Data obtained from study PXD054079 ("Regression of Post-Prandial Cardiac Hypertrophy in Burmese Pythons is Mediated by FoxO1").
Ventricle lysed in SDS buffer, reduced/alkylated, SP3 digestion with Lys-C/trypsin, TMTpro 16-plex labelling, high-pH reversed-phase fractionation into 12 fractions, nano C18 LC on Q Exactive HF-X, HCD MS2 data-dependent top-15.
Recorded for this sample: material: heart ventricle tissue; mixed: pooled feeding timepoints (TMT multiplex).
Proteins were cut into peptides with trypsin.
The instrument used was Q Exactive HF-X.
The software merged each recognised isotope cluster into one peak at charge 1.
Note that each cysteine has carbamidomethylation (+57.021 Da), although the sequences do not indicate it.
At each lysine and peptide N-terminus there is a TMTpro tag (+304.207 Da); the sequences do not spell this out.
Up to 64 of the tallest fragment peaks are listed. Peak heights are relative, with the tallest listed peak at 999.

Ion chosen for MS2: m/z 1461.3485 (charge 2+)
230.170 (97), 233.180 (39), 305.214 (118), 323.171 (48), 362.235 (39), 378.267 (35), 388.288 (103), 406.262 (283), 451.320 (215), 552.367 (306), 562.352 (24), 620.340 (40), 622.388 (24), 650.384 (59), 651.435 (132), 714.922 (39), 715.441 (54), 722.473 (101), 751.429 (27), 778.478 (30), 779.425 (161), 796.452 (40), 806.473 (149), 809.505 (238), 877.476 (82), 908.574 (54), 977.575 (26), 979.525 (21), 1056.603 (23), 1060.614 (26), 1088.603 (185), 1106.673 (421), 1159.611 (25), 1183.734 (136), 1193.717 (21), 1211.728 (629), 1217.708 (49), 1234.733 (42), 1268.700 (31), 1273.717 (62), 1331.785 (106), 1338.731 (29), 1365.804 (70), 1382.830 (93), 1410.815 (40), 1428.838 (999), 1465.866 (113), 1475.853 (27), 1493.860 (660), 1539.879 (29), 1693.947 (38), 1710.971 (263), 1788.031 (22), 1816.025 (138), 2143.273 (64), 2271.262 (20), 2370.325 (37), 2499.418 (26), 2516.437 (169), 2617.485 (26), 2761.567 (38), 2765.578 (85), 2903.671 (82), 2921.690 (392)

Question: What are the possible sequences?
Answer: TPFEKPGQPPQPTVSAVTK
Confidence: 0.99

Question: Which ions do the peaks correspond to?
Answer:
  305.214 cleaved tag
  323.171 QPP internal
  378.267 a(1)
  406.262 b(1)
  451.320 y(1)
  552.367 y(2)
  562.352 EK internal
  620.340 PPQPTV internal
  622.388 a(3)
  650.384 b(3)
  651.435 y(3)
  714.922 y(11)^2
  715.441 KPGQ internal
  722.473 y(4)
  751.429 a(4)
  779.425 b(4)
  806.473 PFEK internal
  809.505 y(5)
  908.574 y(6)
  1106.673 y(8)
  1183.734 a(5)
  1193.717 b(5)-H2O
  1211.728 b(5)
  1217.708 y(9)-NH3
  1234.733 y(9)
  1331.785 y(10)
  1365.804 b(7)
  1410.815 y(11)-H2O
  1428.838 y(11)
  1465.866 a(8)
  1475.853 b(8)-H2O
  1493.860 b(8)
  1539.879 y(12)-NH3
  1693.947 y(14)-NH3
  1710.971 y(14)
  1788.031 a(11)
  1816.025 b(11)
  2143.273 y(15)
  2271.262 b(16)
  2370.325 b(17)
  2499.418 y(18)-NH3
  2516.437 y(18)
  2921.690 precursor

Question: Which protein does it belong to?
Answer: Titin (TTN, A0A9F5I8Y1), residues 30114 to 30132.